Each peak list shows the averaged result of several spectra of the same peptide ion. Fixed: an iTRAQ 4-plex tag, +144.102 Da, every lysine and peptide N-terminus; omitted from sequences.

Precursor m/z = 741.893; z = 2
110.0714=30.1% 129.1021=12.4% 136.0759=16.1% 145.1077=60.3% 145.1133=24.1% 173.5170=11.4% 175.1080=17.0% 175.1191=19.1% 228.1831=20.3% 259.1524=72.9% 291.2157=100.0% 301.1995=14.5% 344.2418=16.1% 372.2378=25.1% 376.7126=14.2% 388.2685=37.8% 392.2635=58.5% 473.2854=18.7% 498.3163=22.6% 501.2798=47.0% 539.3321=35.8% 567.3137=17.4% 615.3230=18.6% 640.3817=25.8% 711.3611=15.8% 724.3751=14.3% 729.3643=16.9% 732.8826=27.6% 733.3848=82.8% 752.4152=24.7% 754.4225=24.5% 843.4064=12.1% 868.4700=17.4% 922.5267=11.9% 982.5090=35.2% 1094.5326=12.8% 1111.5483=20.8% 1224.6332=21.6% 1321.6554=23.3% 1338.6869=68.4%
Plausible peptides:
1. NLENNNTFTK	99%
Mods: only the fixed ones
Elemental formula: C58[13C]6H103N17[15N]2O21
Calculated mass: 1481.7718 Da
Matched intensity: 66%
Order not shown by the fragments: none
Marked peaks:
145.1077 tag ion
259.1524 b1
291.2157 y1
344.2418 a2
372.2378 b2
392.2635 y2
473.2854 a3
501.2798 b3
539.3321 y3
615.3230 b4
640.3817 y4
711.3611 b5-18
729.3643 b5
732.8826 precursor-18^2
733.3848 precursor-17^2
754.4225 y5
843.4064 b6
868.4700 y6
982.5090 y7
1094.5326 y8-17
1111.5483 y8
1224.6332 y9

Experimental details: The analysed material came from Plasmodium falciparum. Frag. method: HCD.